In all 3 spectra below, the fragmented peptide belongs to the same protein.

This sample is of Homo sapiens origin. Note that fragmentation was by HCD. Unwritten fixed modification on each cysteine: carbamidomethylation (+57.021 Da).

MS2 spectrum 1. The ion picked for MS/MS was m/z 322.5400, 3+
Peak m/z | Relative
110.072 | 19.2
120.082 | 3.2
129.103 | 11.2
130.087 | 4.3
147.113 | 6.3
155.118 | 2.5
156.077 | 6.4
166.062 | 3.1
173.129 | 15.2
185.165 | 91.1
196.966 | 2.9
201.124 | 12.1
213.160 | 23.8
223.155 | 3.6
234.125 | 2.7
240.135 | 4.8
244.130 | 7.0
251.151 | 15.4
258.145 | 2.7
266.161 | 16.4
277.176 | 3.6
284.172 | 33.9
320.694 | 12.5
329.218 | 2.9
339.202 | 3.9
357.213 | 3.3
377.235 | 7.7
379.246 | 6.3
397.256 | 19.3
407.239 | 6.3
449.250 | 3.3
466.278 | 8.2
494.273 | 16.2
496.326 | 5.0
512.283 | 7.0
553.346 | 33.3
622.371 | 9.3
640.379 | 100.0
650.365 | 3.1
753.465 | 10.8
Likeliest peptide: LVLSGVLHK
Conf.: fairly confident, 90%
Assigned peaks: y6 640.379 | a2 185.165 | y2 284.172 | y5 553.346 | b2 213.160 | y3 397.256 | imm(H) 110.072 | y2-H2O 266.161 | int. LH 251.151 | int. LS-CO 173.129 | y6(2+) 320.694 | int. LS 201.124 | y1-H2O 129.103 | y7 753.465 | y6-H2O 622.371 | y7(2+) 377.235 | int. SGV 244.130 | y1 147.113 | int. GVLH 407.239 | y3-H2O 379.246 | y4 496.326 | int. LSG-H2O 240.135 | y1-NH3 130.087 | int. LH-CO 223.155 | y5(2+) 277.176 | int. VLSG 357.213 | int. LSG 258.145

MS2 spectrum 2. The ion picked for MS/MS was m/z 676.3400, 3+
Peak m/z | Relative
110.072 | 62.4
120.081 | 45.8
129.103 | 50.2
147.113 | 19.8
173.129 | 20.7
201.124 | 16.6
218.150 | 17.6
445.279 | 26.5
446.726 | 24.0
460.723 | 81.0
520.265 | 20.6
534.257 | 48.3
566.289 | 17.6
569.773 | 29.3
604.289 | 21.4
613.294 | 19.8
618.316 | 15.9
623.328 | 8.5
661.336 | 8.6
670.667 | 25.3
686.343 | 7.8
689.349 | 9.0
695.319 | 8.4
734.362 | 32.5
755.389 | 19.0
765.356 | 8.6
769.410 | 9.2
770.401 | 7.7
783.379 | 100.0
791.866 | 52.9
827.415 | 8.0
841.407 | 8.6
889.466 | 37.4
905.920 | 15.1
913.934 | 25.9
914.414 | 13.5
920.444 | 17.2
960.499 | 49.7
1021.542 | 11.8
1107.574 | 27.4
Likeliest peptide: RQYTSFHFASLEDVQAK
Conf.: confident, 99%
Assigned peaks: b6 783.379 | b7(2+) 460.723 | imm(H) 110.072 | b13(2+) 791.866 | y1-H2O 129.103 | y9 960.499 | b8(2+) 534.257 | imm(F) 120.081 | y8 889.466 | b12(2+) 734.362 | b9(2+) 569.773 | y10 1107.574 | y4 445.279 | precursor-NH3(3+) 670.667 | b10-H2O(2+) 604.289 | y1 147.113 | b10(2+) 613.294 | a6 755.389 | y2 218.150 | b7 920.444 | y2-NH3 201.124 | y6 689.349 | b14(2+) 841.407

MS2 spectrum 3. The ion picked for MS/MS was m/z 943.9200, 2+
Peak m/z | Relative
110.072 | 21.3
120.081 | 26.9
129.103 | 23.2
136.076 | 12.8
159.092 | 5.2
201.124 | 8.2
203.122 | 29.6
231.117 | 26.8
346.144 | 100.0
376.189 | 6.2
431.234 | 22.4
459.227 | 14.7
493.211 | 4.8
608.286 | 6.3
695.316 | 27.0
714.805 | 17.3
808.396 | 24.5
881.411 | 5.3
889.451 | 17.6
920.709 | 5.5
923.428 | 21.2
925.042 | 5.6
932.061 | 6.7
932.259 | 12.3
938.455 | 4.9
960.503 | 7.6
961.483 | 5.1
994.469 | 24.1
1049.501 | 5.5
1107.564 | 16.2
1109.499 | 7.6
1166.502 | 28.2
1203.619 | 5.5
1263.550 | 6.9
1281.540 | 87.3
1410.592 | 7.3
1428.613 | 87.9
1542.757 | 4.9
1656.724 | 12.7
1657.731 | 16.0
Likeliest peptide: MVDIFN[+0.9840]GDADLSGMTGSR
Conf.: confident, 99%
Assigned peaks: b3 346.144 | y14 1428.613 | y13 1281.540 | a2 203.122 | y12 1166.502 | y7 695.316 | imm(F) 120.081 | b2 231.117 | y8 808.396 | y10 994.469 | a4 431.234 | y9 923.428 | y14(2+) 714.805 | y16 M+1 1657.731 | b4 459.227 | y16 1656.724 | int. LS 201.124 | y11 1109.499 | y14-H2O 1410.592 | y13-H2O 1263.550 | y6 608.286 | int. DIF 376.189

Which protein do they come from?
Serpin B3 (SERPINB3, P29508).

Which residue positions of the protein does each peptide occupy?
RQYTSFHFASLEDVQAK (214-230), MVDIFNGDADLSGMTGSR (304-321), LVLSGVLHK (323-331).

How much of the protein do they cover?
They cover 44 of 390 residues (11%).